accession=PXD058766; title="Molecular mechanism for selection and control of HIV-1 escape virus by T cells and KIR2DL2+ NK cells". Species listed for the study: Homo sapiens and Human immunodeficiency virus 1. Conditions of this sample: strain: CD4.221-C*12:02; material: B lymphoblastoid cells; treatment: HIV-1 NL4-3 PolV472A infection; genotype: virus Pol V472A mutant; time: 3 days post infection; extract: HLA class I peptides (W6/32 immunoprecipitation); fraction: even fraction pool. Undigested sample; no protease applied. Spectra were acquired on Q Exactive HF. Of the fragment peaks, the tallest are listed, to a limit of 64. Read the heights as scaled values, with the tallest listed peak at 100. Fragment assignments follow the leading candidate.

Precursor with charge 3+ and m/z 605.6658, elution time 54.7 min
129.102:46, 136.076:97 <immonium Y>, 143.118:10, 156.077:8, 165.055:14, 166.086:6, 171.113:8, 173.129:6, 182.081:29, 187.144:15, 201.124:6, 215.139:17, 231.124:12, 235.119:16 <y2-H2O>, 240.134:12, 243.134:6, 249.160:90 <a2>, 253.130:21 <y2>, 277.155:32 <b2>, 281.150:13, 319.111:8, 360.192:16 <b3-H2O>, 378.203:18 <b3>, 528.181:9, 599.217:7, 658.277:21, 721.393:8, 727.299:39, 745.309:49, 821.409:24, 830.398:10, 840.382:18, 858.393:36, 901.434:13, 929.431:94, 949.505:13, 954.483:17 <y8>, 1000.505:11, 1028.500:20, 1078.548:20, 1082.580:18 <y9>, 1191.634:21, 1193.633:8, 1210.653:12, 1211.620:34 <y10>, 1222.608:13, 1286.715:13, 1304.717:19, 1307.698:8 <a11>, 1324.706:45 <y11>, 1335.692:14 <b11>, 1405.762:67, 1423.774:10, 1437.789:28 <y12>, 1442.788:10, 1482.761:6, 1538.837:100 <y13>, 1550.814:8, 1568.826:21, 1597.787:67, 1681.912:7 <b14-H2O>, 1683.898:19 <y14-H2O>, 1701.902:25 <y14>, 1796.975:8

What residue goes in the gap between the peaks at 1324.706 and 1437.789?
The interval measures 113.083 and matches leucine or isoleucine (L/I), residue mass 113.084.

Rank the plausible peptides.
#1 LYTLIEKTMQNVKHP [confident, 99%]

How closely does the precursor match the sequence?
From the calculated m/z, 605.6660, an error of -0.3 ppm follows.

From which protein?
Transferrin receptor protein 1 (TFRC, P02786, Homo sapiens), residues 502 to 516.

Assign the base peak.
At m/z 1538.837: y13, corresponding to the last 13 residues (TLIEKTMQNVKHP), charge 1+.

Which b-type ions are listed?
b2, b3 and b11.